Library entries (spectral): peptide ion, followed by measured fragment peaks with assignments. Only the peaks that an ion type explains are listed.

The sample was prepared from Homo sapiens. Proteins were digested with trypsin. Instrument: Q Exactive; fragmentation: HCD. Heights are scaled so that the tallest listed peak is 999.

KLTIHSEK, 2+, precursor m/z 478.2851
(110.072 : 200) = H immonium
(129.103 : 999) = y1-18
(130.087 : 105) = y1-17
(147.114 : 175) = y1
(363.191 : 142) = y3
(500.249 : 188) = y4
(613.333 : 118) = y5
(714.377 : 516) = y6
(827.463 : 567) = y7
Probability: 0.99

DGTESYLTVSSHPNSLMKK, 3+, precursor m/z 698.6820
(110.072 : 538) = H immonium
(129.103 : 999) = y1-18
(130.088 : 225) = y1-17
(136.077 : 498) = Y immonium
(147.114 : 441) = y1
(173.056 : 181) = b2
(256.095 : 313) = b3-18
(274.107 : 233) = b3
(564.812 : 261) = y10^2
(664.863 : 435) = y12^2
(721.402 : 458) = y13^2
(817.470 : 646) = y7
(846.451 : 295) = y15^2
(846.956 : 343) = y15^2 13C
(902.456 : 191) = y16-17^2
(954.537 : 193) = y8
(1041.555 : 232) = y9
(1128.595 : 286) = y10
(1129.591 : 345) = y10 13C
Probability: 0.99